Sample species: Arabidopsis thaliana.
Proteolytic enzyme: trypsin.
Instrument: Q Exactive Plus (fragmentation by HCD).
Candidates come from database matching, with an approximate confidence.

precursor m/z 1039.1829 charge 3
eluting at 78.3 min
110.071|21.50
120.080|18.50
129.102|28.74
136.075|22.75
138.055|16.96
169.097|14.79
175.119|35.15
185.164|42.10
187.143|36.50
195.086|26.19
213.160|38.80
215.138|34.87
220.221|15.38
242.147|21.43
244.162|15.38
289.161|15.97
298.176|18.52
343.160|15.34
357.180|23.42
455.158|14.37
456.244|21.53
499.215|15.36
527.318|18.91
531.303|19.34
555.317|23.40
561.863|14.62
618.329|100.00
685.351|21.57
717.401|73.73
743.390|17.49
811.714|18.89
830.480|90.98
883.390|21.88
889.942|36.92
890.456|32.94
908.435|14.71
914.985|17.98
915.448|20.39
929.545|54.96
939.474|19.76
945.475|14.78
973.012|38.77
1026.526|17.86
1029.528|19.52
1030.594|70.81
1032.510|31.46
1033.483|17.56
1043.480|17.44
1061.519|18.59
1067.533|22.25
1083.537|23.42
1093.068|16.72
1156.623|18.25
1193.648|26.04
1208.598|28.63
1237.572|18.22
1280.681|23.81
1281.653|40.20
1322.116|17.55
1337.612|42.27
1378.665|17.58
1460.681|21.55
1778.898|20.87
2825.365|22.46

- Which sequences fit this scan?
  VLGADVSYGAQFEPSNEASYTVIVSK[GG]NR (99%)

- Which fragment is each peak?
  175.119 [y1] | 289.161 [y2] | 531.303 [y3] | 618.329 [y4] | 717.401 [y5] | 830.480 [y6] | 929.545 [y7] | 1030.594 [y8] | 1193.648 [y9] | 1280.681 [y10] | 1778.898 [y15] | 889.942 [y15++] | 213.160 [b2] | 456.244 [b5] | 555.317 [b6] | 1061.519 [b11] | 1208.598 [b12] | 1337.612 [b13] | 945.475 [y16-H2O++] | 1083.537 [y18-NH3++] | 1322.116 [y23-NH3++] | 915.448 [b10-H2O] | 185.164 [a2] | 527.318 [a6] | 242.147 [internal LGA] | 343.160 [internal GADV] | 499.215 [internal PSNEA] | 120.080 [immonium F] | 136.075 [immonium Y]

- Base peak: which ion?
  m/z 618.329, ion y4, the last 4 residues (SKNR), charge 1+.

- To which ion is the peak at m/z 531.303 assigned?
  For m/z 531.303, the assignment is y3: the last 3 residues (KNR), charge 1+.